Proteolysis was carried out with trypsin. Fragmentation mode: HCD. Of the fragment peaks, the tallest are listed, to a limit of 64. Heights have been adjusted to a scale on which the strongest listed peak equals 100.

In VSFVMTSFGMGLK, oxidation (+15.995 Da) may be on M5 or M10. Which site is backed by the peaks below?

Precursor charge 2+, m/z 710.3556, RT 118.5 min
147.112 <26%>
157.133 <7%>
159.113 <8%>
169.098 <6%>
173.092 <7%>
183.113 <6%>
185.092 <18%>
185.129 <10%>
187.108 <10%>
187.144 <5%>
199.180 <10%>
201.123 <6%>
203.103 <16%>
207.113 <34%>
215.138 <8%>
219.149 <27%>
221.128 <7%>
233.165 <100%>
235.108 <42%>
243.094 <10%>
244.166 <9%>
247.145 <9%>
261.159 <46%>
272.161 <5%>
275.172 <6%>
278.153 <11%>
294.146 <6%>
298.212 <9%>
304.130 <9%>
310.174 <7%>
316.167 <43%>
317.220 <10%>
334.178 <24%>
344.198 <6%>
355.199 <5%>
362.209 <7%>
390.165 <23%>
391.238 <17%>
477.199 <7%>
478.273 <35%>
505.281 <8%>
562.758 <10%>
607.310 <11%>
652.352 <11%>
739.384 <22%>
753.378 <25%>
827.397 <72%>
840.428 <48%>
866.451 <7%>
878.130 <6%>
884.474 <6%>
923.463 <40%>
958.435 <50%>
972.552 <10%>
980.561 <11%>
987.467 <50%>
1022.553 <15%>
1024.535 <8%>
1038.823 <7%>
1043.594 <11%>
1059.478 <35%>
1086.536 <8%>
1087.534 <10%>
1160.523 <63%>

The modification must be on M5, not on M10, to fit y6 at 652.352, y7 at 739.384 and y8 at 840.428. The modification is on M5: VSFVM[Oxidation]TSFGMGLK.

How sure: 99%
Identified fragments: 147.112 = y1 | 317.220 = y3 | 505.281 = y5 | 652.352 = y6 | 739.384 = y7 | 840.428 = y8 | 987.467 = y9 | 1086.536 = y10 | 187.108 = b2 | 334.178 = b3 | 1160.523 = b11 | 923.463 = y9-CH4SO | 169.098 = b2-H2O | 316.167 = b3-H2O | 159.113 = a2 | 1087.534 = y10 M+1